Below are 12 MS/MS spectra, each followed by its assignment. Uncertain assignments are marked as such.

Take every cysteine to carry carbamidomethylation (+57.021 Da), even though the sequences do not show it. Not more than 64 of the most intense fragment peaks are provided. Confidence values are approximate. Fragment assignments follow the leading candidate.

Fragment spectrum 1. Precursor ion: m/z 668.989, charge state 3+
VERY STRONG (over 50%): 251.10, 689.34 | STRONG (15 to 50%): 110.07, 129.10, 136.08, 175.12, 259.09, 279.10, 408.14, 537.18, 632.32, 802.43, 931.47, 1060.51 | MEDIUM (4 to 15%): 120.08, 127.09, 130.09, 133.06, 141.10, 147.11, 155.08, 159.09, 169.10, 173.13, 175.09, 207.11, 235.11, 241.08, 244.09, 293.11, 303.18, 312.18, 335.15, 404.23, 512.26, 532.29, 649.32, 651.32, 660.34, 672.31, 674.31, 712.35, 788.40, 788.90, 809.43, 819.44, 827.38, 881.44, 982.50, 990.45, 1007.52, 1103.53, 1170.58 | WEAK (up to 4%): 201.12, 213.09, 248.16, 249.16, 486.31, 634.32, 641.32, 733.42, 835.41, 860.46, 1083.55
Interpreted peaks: 175.12 y_1 | 312.18 y_2 | 512.26 y_4 | 649.32 y_5 | 835.41 y_6 | 788.40 y_12^2 | 881.44 y_13^2 | 244.09 b_2 | 1170.58 b_9 | 110.07 imm. H | 159.09 imm. W | 788.90 y_12^2 iso1
Candidate: DQWEDRIQVWHAEHR
Estimated confidence: 90%
Modifications: none; Chemical formula: C88H125N29O26; Explained intensity: 13%; Species: Homo sapiens

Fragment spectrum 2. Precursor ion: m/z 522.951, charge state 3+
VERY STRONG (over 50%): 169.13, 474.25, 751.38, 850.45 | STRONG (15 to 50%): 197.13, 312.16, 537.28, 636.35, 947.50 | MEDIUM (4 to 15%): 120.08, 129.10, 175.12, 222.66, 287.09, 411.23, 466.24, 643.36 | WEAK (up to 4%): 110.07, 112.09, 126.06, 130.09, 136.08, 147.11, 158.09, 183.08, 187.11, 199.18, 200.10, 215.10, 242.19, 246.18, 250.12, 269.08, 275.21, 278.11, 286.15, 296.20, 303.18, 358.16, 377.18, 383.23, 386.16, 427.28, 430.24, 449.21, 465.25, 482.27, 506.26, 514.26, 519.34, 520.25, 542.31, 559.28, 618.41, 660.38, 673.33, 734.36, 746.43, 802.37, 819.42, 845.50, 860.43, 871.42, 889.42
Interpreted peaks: 147.11 y_1 | 275.21 y_2 | 519.34 y_4 | 618.41 y_5 | 430.24 b_4 | 559.28 b_5 | 673.33 b_6 | 802.37 b_7 | 129.10 y_1-18 | 130.09 y_1-17 | 112.09 imm. R-17 | 120.08 imm. F
Candidate: RTTAENEFVMLKK
Estimated confidence: 90%
Modifications: none; Chemical formula: C68H115N19O21S; Explained intensity: 6%; Species: Homo sapiens

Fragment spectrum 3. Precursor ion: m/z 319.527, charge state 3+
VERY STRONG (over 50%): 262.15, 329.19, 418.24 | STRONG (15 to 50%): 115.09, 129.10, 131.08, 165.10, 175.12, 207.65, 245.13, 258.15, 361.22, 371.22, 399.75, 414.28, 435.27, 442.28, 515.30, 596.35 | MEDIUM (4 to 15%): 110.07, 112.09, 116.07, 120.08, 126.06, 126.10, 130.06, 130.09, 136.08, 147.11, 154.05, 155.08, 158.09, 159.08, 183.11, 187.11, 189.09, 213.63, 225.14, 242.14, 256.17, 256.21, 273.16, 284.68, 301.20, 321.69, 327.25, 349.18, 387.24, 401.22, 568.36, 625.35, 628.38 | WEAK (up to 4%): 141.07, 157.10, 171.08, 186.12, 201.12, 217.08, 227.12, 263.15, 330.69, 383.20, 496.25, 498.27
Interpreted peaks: 175.12 y_1 | 442.28 y_4 | 189.09 b_2 | 515.30 b_5 | 258.15 b_5^2 | 158.09 y_1-17 | 171.08 b_2-18 | 498.27 b_5-17 | 596.35 b_6-18 | 112.09 imm. R-17
Candidate: TSGRIVAPR
Estimated confidence: 40%

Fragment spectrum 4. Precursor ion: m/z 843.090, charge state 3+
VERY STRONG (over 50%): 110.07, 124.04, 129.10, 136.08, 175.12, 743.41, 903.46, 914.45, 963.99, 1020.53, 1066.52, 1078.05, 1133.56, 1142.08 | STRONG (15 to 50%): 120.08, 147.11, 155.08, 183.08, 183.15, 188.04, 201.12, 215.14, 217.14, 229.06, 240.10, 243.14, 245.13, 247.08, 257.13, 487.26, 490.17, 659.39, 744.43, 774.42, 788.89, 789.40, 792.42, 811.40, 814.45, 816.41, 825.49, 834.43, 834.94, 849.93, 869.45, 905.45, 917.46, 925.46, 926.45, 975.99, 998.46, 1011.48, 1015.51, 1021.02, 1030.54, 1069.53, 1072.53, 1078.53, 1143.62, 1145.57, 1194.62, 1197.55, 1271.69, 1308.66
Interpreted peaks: 147.11 y_1 | 1011.48 y_8 | 1197.55 y_9 | 869.45 y_14^2 | 243.14 b_2 | 129.10 y_1-18 | 1133.56 y_9-64 | 926.45 b_15-18^2 | 215.14 a_2 | 110.07 imm. H | 136.08 imm. Y
Candidate: IEQQYQNVLTLWHESHINM(+15.99)K
Estimated confidence: 90%
Modifications: oxidation on M19; Chemical formula: C112H171N31O34S; Explained intensity: 22%; Species: Homo sapiens

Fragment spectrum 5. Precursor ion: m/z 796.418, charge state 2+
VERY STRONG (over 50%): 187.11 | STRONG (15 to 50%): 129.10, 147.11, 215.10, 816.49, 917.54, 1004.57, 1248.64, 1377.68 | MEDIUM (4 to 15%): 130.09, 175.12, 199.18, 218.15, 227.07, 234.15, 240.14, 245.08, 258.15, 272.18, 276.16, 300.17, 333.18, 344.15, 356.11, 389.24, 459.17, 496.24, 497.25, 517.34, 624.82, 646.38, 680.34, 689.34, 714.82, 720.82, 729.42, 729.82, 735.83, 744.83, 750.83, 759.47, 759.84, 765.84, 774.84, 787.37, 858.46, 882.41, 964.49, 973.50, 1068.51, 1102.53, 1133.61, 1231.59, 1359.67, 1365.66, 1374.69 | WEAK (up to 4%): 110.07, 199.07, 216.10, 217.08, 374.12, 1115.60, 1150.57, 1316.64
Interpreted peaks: 147.11 y_1 | 218.15 y_2 | 333.18 y_3 | 964.49 y_8 | 1150.57 y_9 | 1365.66 y_11 | 1374.69 b_11 | 129.10 y_1-18 | 130.09 y_1-17 | 199.18 a_2
Candidate: LLNTWTNRYPDAK
Estimated confidence: 90%
Modifications: none; Chemical formula: C72H110N20O21; Explained intensity: 15%; Species: Homo sapiens

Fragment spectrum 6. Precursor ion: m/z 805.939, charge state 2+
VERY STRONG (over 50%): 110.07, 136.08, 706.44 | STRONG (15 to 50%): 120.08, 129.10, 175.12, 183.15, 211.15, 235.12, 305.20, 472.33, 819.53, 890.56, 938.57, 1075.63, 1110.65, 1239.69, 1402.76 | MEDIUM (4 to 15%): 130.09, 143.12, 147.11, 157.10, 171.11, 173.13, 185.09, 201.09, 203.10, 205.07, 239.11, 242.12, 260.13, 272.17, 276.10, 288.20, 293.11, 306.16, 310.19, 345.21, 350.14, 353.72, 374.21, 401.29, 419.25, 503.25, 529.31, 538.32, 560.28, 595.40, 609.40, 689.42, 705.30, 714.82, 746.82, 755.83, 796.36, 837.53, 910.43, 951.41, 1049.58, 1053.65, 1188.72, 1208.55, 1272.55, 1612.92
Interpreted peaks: 175.12 y_1 | 272.17 y_2 | 595.40 y_5 | 837.53 y_7 | 938.57 y_8 | 1075.63 y_9 | 538.32 y_9^2 | 1188.72 y_10 | 205.07 b_2 | 276.10 b_3 | 706.44 y_6-18 | 819.53 y_7-18 | 529.31 y_9-18^2 | 110.07 imm. H | 120.08 imm. F
Candidate: GM(+15.99)AFLHTLEPLIPR
Estimated confidence: 90%
Modifications: oxidation on M2; Chemical formula: C74H119N19O19S; Explained intensity: 34%; Species: Homo sapiens

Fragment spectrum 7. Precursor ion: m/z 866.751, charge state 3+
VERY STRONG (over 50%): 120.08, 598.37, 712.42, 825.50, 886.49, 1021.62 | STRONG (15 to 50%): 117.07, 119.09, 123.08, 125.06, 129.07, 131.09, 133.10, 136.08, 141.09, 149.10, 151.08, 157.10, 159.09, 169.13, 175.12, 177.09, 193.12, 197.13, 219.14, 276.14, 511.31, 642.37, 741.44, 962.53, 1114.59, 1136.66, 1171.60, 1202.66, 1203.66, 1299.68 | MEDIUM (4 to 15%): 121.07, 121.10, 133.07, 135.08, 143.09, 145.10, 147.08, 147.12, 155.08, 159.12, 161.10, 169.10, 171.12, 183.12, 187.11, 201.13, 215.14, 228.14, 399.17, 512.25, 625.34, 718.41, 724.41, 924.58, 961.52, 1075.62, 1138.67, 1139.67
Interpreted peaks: 175.12 y_1 | 718.41 y_6 | 886.49 y_8 | 1114.59 y_10 | 1171.60 y_11 | 1299.68 y_12 | 276.14 b_2 | 120.08 imm. F
Candidate: FQLQEVMM(+15.99)EFQGPMPAGMLIER
Estimated confidence: 45%
Competing matches: FQLQEVM(+15.99)MEFQGPMPAGMLIER (prob. 40%)
These differ only in where the modification sits.
Species: Homo sapiens

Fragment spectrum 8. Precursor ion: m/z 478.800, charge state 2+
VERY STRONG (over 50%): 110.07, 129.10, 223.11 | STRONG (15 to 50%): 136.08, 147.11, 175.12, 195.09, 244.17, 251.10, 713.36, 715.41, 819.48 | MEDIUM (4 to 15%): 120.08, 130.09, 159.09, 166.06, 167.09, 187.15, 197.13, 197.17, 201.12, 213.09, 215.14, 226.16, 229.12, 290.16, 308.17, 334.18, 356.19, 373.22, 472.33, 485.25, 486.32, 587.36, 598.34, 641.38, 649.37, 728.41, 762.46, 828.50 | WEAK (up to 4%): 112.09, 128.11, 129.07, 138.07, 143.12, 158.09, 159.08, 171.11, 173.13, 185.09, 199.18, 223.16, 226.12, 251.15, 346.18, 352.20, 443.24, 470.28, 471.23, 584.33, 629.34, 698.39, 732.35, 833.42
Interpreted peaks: 175.12 y_1 | 472.33 y_4 | 587.36 y_5 | 715.41 y_6 | 828.50 y_7 | 158.09 y_1-17 | 698.39 y_6-17 | 112.09 imm. R-17
Candidate: KIQDLAIR
Estimated confidence: 90%
Modifications: none; Chemical formula: C42H77N13O12; Explained intensity: 10%; Species: Homo sapiens

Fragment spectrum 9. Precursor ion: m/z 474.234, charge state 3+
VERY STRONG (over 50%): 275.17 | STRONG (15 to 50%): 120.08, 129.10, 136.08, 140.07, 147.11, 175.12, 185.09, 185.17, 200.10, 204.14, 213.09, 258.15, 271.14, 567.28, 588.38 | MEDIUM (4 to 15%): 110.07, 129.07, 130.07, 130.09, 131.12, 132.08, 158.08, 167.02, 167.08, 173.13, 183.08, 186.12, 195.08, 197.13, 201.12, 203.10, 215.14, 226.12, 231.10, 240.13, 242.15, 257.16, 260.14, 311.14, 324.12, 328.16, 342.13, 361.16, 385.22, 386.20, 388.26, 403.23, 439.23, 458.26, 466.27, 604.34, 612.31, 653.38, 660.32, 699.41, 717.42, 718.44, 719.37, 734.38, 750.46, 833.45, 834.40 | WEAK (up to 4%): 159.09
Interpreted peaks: 175.12 y_1 | 567.28 y_9^2 | 660.32 b_5 | 260.14 a_2 | 159.09 imm. W
Candidate: TWSREESELQR
Estimated confidence: 90%
Modifications: none; Chemical formula: C59H93N19O22; Explained intensity: 9%; Species: Homo sapiens

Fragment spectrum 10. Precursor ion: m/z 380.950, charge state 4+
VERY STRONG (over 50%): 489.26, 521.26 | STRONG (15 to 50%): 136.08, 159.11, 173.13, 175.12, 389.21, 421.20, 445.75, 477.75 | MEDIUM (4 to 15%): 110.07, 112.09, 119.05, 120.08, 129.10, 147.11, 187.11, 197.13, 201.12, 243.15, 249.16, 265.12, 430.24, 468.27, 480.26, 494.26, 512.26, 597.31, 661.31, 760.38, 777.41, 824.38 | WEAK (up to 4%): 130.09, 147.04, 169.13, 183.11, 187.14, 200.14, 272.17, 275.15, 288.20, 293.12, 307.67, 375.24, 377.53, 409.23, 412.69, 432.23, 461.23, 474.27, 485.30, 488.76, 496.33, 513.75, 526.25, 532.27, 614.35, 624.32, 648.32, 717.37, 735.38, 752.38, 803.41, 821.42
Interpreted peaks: 175.12 y_1 | 272.17 y_2 | 430.24 y_4 | 624.32 y_6 | 752.38 y_7 | 377.53 y_10^3 | 477.75 b_8^2 | 275.15 y_5-18^2 | 488.76 y_9-17^2 | 110.07 imm. H | 112.09 imm. R-17 | 136.08 imm. Y
Candidate: YNLHQIQGHSAPR
Estimated confidence: 99%
Modifications: none; Chemical formula: C66H101N23O19; Explained intensity: 21%; Species: Homo sapiens

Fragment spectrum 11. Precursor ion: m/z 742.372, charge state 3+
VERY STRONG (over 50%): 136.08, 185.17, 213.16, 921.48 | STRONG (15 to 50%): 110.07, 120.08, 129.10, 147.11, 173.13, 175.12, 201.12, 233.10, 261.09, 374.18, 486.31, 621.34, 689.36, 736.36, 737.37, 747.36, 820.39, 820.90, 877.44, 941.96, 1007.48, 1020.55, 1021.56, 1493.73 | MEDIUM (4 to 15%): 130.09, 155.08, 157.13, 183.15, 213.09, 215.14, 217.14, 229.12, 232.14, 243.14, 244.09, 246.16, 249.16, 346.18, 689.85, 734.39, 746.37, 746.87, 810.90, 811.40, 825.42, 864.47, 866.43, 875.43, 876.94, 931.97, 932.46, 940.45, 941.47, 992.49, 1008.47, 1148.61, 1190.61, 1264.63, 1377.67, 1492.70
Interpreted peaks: 175.12 y_1 | 232.14 y_2 | 621.34 y_5 | 736.36 y_6 | 864.47 y_7 | 921.48 y_8 | 1020.55 y_9 | 1148.61 y_10 | 1377.67 y_12 | 1492.70 y_13 | 820.39 y_14^2 | 876.94 y_15^2 | 213.16 b_2 | 811.40 y_14-18^2 | 932.46 y_16-18^2 | 185.17 a_2 | 374.18 int. IME | 120.08 imm. F | 1021.56 y_9 iso1
Candidate: VIMELFDNDQVGKDEFLGR
Estimated confidence: 99%
Modifications: none; Chemical formula: C98H153N25O32S; Explained intensity: 38%; Species: Homo sapiens

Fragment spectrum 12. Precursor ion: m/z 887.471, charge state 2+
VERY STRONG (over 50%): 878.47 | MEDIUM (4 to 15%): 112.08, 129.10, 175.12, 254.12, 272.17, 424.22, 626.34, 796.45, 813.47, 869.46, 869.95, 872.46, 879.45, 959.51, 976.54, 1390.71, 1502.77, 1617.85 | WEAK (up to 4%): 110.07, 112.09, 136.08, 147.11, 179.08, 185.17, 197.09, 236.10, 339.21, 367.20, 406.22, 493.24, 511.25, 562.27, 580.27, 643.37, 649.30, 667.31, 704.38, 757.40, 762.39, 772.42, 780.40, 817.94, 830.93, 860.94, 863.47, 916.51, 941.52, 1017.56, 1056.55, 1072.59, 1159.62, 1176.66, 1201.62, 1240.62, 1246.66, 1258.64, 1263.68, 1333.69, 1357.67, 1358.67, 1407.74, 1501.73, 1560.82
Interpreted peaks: 175.12 y_1 | 272.17 y_2 | 1358.67 y_11 | 643.37 b_6 | 1502.77 b_13 | 626.34 b_6-17 | 878.47 p-18^2 | 112.09 imm. R-17
Candidate: SLSKLNLCEDVSRPR
Estimated confidence: 90%
Modifications: only the fixed ones; Chemical formula: C73H128N24O25S; Explained intensity: 40%; Species: Homo sapiens

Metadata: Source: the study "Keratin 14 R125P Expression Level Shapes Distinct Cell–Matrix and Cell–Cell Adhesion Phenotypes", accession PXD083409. The sample was prepared from Homo sapiens. Sample details: material: integrin adhesion complexes from keratinocytes; time: 72 h culture; extract: DTBP-crosslinked integrin adhesion complex isolation, in-gel trypsin digestion. The peptides result from digestion with trypsin. Source instrument: Q Exactive HF.